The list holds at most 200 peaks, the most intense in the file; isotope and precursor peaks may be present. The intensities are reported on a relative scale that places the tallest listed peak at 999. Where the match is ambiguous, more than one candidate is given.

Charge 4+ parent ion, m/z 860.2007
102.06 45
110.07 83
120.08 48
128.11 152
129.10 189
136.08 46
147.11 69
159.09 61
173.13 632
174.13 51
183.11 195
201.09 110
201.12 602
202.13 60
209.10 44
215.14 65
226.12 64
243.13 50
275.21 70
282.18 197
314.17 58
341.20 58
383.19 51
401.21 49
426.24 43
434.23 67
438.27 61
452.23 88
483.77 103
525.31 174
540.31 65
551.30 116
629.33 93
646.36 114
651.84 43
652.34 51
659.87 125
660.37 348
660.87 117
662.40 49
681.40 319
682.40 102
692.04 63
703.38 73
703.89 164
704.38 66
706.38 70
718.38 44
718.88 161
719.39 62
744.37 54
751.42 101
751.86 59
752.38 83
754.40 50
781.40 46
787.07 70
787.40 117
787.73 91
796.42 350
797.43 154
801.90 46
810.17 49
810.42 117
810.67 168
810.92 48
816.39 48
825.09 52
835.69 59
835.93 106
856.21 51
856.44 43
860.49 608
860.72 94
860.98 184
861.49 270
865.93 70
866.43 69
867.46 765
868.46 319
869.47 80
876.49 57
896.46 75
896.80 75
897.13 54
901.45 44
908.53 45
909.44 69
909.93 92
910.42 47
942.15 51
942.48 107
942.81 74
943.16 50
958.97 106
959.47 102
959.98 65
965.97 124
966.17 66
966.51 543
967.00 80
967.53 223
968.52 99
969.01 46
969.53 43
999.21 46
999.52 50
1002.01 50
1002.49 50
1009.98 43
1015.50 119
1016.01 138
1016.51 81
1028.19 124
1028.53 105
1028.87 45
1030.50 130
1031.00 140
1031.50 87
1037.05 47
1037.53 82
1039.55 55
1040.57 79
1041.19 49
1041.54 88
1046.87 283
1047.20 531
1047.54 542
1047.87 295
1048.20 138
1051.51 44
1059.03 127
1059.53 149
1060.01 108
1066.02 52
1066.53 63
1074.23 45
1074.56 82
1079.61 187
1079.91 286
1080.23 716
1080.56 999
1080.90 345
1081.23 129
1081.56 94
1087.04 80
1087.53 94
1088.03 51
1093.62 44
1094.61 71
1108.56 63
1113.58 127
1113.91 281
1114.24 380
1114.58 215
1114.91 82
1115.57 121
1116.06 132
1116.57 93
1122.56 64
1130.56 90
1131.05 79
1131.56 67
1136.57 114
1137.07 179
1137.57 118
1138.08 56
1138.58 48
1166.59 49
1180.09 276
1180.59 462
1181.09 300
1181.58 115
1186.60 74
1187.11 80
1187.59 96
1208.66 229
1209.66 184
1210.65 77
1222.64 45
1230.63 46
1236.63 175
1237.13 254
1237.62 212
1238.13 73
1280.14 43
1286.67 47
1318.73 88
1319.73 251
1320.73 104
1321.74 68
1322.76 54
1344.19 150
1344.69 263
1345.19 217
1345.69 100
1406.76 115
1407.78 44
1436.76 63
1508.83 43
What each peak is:
147.11  y1
275.21  y2
438.27  y3
525.31  y4
681.40  y6
341.20  y6^2
796.42  y7
867.46  y8
434.23  y8^2
483.77  y9^2
1079.61  y10
540.31  y10^2
1208.66  y11
1037.05  y17^2
1344.19  y22^2
896.46  y22^3
942.15  y23^3
1046.87  y27^3
810.17  y28^4
1113.58  y29^3
201.12  b2
751.42  b8
901.45  b16^2
965.97  b17^2
1059.03  b18^2
1115.57  b19^2
1180.09  b20^2
1236.63  b21^2
129.10  y1-18
810.42  y14-17^2
183.11  b2-18
282.18  b3-18
426.24  b5-18
173.13  a2
209.10  internal-AH
215.14  internal-IE-28
243.13  internal-IE
102.06  E immonium
110.07  H immonium
136.08  Y immonium
159.09  W immonium
174.13  a2+i
202.13  b2+i
682.40  y6+i
797.43  y7+i
810.92  y14-17^2+i
868.46  y8+i
869.47  y8+2i
896.80  y22^3+i
897.13  y22^3+2i
942.48  y23^3+i
942.81  y23^3+2i
1047.20  y27^3+i
1047.54  y27^3+2i
1047.87  y27^3+3i
1059.53  b18^2+i
1113.91  y29^3+i
1114.24  y29^3+2i
1114.58  y29^3+3i
1116.06  b19^2+i
1116.57  b19^2+2i
1180.59  b20^2+i
1181.09  b20^2+2i
1181.58  b20^2+3i
1209.66  y11+i
1237.13  b21^2+i
1237.62  b21^2+2i
1238.13  b21^2+3i
1344.69  y22^2+i
1345.19  y22^2+2i
1345.69  y22^2+3i
Peptide: VTVGSVAHPMEEKHWIEWIELVADGVSYKK, probability 99%
Modified residues: none; Calculated monoisotopic mass: 3436.7489 Da; Error: +7.2 ppm; Explained intensity: 47%; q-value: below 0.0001; Species: Nitratidesulfovibrio vulgaris; Measured neutral mass: 3436.774 Da; Order taken from the database: G4-A7, P9-K13, H14-I16, G25-V26
Another precursor seems to contribute: EAISPQNAFVMASLLK/2 at m/z 859.97, with b2 201.09, b3 314.17, b4 401.21, y8 908.53, y10 1093.62, y12 1318.73

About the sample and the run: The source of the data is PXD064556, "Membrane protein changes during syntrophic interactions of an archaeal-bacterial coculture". The study's record names Nitratidesulfovibrio vulgaris str. Hildenborough and Methanococcus maripaludis S2. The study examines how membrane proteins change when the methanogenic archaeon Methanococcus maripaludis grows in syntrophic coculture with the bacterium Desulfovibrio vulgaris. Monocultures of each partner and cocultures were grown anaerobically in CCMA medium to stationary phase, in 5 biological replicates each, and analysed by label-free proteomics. Sample details: material: whole cells; medium: CCMA medium, anaerobic, 37 °C; time: stationary phase. Protein digestion was performed with trypsin. The measurements used Orbitrap Exploris 480 as the mass spectrometer and HCD for fragmentation.